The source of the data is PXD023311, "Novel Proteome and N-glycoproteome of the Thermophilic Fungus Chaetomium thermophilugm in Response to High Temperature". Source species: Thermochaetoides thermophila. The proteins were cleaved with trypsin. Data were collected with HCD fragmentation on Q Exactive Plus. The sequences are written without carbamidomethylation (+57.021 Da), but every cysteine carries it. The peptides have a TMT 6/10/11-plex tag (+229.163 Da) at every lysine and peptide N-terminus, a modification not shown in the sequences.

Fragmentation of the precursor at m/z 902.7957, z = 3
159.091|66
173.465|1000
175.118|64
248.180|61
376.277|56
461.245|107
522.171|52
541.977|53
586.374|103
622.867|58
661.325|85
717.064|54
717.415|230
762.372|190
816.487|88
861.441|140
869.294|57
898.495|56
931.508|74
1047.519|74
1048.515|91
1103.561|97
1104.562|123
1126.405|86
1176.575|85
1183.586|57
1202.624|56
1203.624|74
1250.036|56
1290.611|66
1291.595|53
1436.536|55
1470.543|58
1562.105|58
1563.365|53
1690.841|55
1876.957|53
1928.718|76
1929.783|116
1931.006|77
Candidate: GSLVMVDGDVTIDQWVTAEGTQR, 90%
Formula: C113[13C]4H189N30[15N]O40S; Theoretical neutral mass: 2705.3533 Da; Precursor error: +4.4 ppm; Bond coverage: 13 of 22; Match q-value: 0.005; Protein's organism: Chaetomium thermophilum
Peak labels: {"159.091": "W immonium", "175.118": "y(1)", "461.245": "y(4)", "586.374": "b(4)", "661.325": "y(6)", "717.415": "b(5)", "762.372": "y(7)", "816.487": "b(6)", "861.441": "y(8)", "931.508": "b(7)", "1047.519": "y(9)", "1048.515": "y(9) isotope", "1103.561": "b(9)", "1104.562": "b(9) isotope", "1202.624": "b(10)", "1203.624": "b(10) isotope", "1290.611": "y(11)"}